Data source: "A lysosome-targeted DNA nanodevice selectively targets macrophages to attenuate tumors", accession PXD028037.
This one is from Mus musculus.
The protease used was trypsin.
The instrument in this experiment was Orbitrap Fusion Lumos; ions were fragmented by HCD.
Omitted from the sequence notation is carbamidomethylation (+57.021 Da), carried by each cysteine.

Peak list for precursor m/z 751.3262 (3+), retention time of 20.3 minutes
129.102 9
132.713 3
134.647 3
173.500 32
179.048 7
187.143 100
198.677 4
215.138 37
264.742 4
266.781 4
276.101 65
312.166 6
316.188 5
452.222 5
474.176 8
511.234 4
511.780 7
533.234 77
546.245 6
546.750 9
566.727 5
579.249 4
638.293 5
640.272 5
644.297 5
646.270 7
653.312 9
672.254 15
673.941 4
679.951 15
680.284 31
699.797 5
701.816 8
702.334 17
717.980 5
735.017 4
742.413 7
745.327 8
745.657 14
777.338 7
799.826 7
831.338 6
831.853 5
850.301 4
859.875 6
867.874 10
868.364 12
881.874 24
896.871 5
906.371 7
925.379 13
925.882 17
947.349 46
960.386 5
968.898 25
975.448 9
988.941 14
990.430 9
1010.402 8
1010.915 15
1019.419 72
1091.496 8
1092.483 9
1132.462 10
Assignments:
179.048,y1 +C
276.101,y2 +P
850.301,y6
947.349,y7 +P
474.176,y7++
1132.462,y9 +GK
566.727,y9++
699.797,y11++ +HE
799.826,y13++ +AE
868.364,y14++ +H
896.871,y15++ +G
925.379,y16++ +G
968.898,y17++ +S
1019.419,y18++ +T
679.951,y18+++
215.138,b2 +TL
316.188,b3 +T
653.312,b13++
988.941,b18++
960.386,y17-NH3++
1010.402,y18-H2O++
1010.915,y18-NH3++
644.297,b13-H2O++
187.143,a2
745.327,precursor-H2O+++
745.657,precursor-NH3+++
452.222,internal-HEGK
672.254,internal-PYCNH
680.284,y18+++ iso1
925.882,y16++ iso1
Ranking:
* TLTSGGHAEHEGKPYCNHPC [99%]
Mods: only the fixed ones
Elemental formula: C93H138N30O32S2
Precursor mass error: +1.5 ppm
Bonds covered: 12 of 19
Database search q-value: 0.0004
Observed mass: 2250.957 Da
Cleavage: one end was not made by the enzyme